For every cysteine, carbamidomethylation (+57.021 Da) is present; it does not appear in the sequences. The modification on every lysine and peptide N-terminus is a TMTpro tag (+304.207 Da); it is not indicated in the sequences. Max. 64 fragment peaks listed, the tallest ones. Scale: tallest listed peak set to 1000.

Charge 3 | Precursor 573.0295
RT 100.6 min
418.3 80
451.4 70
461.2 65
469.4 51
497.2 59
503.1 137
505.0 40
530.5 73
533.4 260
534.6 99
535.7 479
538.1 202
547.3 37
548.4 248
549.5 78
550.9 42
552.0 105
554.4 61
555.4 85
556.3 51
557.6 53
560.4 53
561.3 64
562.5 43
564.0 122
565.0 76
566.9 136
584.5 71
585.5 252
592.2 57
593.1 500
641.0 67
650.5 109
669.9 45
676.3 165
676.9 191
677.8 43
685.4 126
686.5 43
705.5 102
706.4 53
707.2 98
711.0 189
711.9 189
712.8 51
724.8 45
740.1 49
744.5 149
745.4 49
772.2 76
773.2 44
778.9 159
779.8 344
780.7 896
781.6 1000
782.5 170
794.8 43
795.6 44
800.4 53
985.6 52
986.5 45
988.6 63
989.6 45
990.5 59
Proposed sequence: LDGFKPK - 95%
Mods: only the fixed ones
Formula: C62[13C]21H136N12[15N]6O19
Calculated monoisotopic mass: 1716.0756 Da
Matched intensity: 19%
Backbone bonds with an ion: 4 of 6
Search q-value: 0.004
Protein: NEDD4-binding protein 2 (N4BP2, Q86UW6)
Location: 1046-1052
Taxon: Homo sapiens
Order taken from the database: G3-K5
What each peak is:
b1	418.3
y1	451.4
b2	533.4
y2	548.4
y2 13C	549.5
b5^2+	585.5
y5^2+	593.1
y6^2+	650.5

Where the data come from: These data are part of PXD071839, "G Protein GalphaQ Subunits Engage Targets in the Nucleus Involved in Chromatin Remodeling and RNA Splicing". organism=Homo sapiens. Conditions of this sample: strain: HEK293A; material: cells; extract: streptavidin pulldown of biotinylated proteins; multiplexed conditions: Galphaq(Q209L)-TurboID, Galphaq(wild type)-TurboID, TurboID-CaaX control. Peptides were produced with trypsin as the protease. MS2 spectra: CID, acquired on Orbitrap Fusion. Fragments were measured at unit resolution, so match them within 0.5 m/z.